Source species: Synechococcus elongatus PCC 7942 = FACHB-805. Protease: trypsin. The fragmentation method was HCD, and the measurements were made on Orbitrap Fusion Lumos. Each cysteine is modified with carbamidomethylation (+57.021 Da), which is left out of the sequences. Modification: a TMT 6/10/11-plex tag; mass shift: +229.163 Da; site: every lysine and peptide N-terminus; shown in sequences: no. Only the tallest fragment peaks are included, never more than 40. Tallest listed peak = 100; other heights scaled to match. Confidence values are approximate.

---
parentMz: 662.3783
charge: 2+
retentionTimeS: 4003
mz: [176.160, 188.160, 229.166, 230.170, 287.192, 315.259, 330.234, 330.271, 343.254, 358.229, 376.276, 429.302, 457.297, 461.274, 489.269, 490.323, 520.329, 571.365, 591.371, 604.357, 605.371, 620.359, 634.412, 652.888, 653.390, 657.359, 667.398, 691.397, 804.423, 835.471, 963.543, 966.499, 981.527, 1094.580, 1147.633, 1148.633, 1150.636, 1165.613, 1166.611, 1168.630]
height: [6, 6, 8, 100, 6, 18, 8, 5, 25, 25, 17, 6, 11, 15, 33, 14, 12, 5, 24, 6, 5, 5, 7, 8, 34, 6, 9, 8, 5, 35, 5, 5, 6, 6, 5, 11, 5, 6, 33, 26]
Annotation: [(230.170, "intact tag"), (287.192, "b1"), (330.234, "a2"), (358.229, "b2"), (376.276, "y1"), (461.274, "a3"), (489.269, "b3"), (520.329, "y3"), (657.359, "b5"), (667.398, "y4"), (804.423, "b6")]
Shortlist:
1. GAMPAFGSK: 99%
Theoretical neutral mass: 1322.7422 Da
Share of listed intensity explained: 41%
Bond coverage: 6 of 8
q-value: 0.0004
Organism: Synechococcus elongatus
Precursor neutral mass: 1322.742 Da
Order taken from the database: P4-A5, G7-S8